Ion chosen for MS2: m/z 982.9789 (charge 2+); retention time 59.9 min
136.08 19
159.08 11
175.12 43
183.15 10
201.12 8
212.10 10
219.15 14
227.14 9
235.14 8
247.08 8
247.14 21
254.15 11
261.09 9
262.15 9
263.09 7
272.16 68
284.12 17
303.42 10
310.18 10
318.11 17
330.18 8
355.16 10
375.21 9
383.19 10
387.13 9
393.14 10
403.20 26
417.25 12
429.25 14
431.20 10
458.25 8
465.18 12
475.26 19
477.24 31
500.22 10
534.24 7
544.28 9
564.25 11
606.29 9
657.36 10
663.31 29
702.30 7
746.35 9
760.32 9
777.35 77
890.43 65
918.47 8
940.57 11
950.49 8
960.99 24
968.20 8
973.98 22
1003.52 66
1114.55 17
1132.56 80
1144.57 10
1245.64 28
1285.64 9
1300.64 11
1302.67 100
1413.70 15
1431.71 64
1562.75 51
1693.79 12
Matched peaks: 159.08 [b(2)], 175.12 [y(1)], 254.15 [b(3)-H2O], 261.09 [internal ME], 262.15 [y(2)], 263.09 [internal MM], 272.16 [b(3)], 318.11 [internal MEG], 375.21 [a(4)], 403.20 [b(4)], 431.20 [internal MEGL], 477.24 [y(4)], 534.24 [b(5)], 663.31 [y(6)], 702.30 [b(7)-H2O], 760.32 [y(7)-NH3], 777.35 [y(7)], 890.43 [y(8)], 1003.52 [y(9)], 1114.55 [y(10)-H2O], 1132.56 [y(10)], 1245.64 [y(11)], 1413.70 [y(13)-H2O], 1431.71 [y(13)], 1562.75 [y(14)], 1693.79 [y(15)]
Possible sequences:
#1 TGLMMEGLELINGESQSR [near certain]
Mods: none
Chemical formula: C80H137N23O30S2
Monoisotopic mass: 1963.9343 Da
Backbone bonds with an ion: 13 of 17
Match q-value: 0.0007
Neutral mass: 1963.943 Da
Order not fixed by the main ion series: T1-G2, E6-G7, G13-E14, S15-Q16

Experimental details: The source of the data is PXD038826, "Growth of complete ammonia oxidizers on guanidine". Taxonomy: Candidatus Nitrospira inopinata. Proteomics of the comammox bacterium Nitrospira inopinata grown on guanidine or ammonium as sole substrate. The design compares protein expression between the two substrate treatments, with replicate cultures. Digestion: trypsin. Note that the data were acquired on Q Exactive HF with HCD fragmentation.